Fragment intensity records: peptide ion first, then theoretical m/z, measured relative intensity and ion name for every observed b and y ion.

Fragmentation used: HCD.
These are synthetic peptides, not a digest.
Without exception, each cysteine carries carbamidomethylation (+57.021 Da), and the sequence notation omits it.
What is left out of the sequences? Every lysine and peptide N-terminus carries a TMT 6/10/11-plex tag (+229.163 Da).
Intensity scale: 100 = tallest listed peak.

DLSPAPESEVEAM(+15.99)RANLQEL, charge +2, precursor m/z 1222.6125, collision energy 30
#1 345.1971 (63) b1
#2 389.2031 (4) y3
#3 458.2812 (43) b2
#4 545.3132 (100) b3
#5 642.3660 (2) b4
#6 713.4031 (59) b5
#7 843.4683 (6) y7
#8 866.4146 (3) y15²⁺
#9 879.4325 (5) b14²⁺
#10 914.9510 (3) b15²⁺
#11 939.4985 (12) b7
#12 950.4595 (6) y17²⁺
#13 971.9725 (4) b16²⁺
#14 993.9755 (6) y18²⁺
#15 1028.5145 (15) b17²⁺
#16 1050.5176 (78) y19²⁺
#17 1061.5408 (9) y9
#18 1092.5438 (11) b18²⁺
#19 1155.5731 (17) b9
#20 1157.0652 (25) b19²⁺
#21 1254.6415 (7) b10
#22 1289.6519 (5) y11
#23 1383.6841 (10) b11
#24 1454.7212 (3) b12
#25 1505.7264 (5) y13
#26 1731.8218 (9) y15
#27 1899.9116 (7) y17
#28 1986.9437 (3) y18

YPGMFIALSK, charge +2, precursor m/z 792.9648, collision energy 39
#1 376.2757 (24) y1
#2 393.2336 (100) b1
#3 463.3078 (35) y2
#4 490.2863 (3) b2
#5 547.3077 (7) b3
#6 548.3253 (1) y8²⁺
#7 576.3918 (22) y3
#8 596.8517 (2) y9²⁺
#9 647.4290 (32) y4
#10 678.3483 (10) b4
#11 760.5130 (12) y5
#12 825.4167 (11) b5
#13 907.5814 (8) y6
#14 938.5007 (7) b6
#15 1009.5378 (8) b7
#16 1038.6219 (3) y7
#17 1095.6433 (4) y8
#18 1122.6219 (4) b8
#19 1192.6962 (28) y9
#20 1209.6539 (1) b9

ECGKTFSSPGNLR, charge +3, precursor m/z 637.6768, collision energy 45
#1 175.1190 (100) y1
#2 278.6637 (2) y5²⁺
#3 288.2030 (14) y2
#4 359.2128 (40) b1
#5 402.2459 (4) y3
#6 459.2674 (6) y4
#7 467.2650 (19) b4²⁺
#8 517.7889 (23) b5²⁺
#9 519.2435 (19) b2
#10 556.3202 (49) y5
#11 576.2649 (14) b3
#12 591.3231 (19) b6²⁺
#13 634.8391 (28) b7²⁺
#14 643.3522 (20) y6
#15 678.3551 (22) b8²⁺
#16 696.8935 (4) y11²⁺
#17 726.8815 (1) b9²⁺
#18 730.3842 (26) y7
#19 755.3922 (9) b10²⁺
#20 776.9088 (8) y12²⁺
#21 812.4137 (7) b11²⁺
#22 868.9557 (5) b12²⁺
#23 877.4526 (45) y8
#24 933.5228 (2) b4
#25 978.5003 (24) y9
#26 1509.7772 (2) b10

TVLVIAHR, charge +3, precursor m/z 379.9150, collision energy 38
#1 156.5926 (4) y2²⁺
#2 175.1190 (41) y1
#3 192.1111 (1) y3²⁺
#4 248.6532 (3) y4²⁺
#5 312.1779 (14) y2
#6 331.2179 (49) b1
#7 383.2150 (45) y3
#8 430.2863 (100) b2
#9 496.2990 (36) y4
#10 543.3704 (72) b3
#11 595.3674 (9) y5
#12 642.4388 (12) b4

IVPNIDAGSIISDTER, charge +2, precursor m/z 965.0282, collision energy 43
#1 175.1190 (27) y1
#2 304.1616 (4) y2
#3 343.2543 (100) b1
#4 405.2092 (38) y3
#5 442.3227 (33) b2
#6 520.2361 (3) y4
#7 607.2682 (3) y5
#8 653.4184 (5) b4
#9 720.3522 (2) y6
#10 881.5294 (2) b6
#11 977.4898 (2) y9
#12 1048.5270 (12) y10
#13 1096.6200 (1) b9
#14 1163.5538 (2) y11
#15 1487.7336 (3) y14